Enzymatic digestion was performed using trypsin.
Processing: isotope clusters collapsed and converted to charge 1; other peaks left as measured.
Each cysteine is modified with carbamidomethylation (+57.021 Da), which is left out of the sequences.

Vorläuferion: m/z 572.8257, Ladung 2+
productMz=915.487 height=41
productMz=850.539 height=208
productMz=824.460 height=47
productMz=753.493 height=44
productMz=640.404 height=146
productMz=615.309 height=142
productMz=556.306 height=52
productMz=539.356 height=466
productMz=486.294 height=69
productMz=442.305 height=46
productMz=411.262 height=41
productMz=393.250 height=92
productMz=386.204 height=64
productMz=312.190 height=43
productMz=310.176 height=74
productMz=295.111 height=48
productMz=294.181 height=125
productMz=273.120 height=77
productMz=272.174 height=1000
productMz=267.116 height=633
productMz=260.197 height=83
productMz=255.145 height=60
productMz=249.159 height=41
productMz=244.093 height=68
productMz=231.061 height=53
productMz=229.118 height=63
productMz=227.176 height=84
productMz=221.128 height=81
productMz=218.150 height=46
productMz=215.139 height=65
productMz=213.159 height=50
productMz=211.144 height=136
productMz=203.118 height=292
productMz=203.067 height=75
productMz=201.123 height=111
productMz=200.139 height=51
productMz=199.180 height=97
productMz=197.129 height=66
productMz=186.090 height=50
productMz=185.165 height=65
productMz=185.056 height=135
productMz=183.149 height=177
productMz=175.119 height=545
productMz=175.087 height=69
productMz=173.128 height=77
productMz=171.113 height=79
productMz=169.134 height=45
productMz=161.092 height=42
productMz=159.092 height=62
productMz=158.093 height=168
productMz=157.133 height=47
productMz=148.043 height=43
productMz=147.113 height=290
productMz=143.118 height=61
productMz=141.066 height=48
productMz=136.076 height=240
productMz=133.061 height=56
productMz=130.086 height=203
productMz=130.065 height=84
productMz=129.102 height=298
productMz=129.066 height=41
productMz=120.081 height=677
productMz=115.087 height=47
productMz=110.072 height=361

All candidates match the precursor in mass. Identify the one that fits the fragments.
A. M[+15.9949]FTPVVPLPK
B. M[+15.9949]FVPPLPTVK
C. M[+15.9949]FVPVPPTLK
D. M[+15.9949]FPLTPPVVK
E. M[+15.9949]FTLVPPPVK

Result: D, M[+15.9949]FPLTPPVVK.

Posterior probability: 99%
Matched peaks: 147.113 (y1) | 442.305 (y4) | 539.356 (y5) | 640.404 (y6) | 753.493 (y7) | 850.539 (y8) | 295.111 (b2) | 129.102 (y1-H2O) | 130.086 (y1-NH3) | 312.190 (y6-NH3^2+) | 267.116 (a2) | 294.181 (PPV internal) | 393.250 (PPVV internal) | 120.081 (immonium F)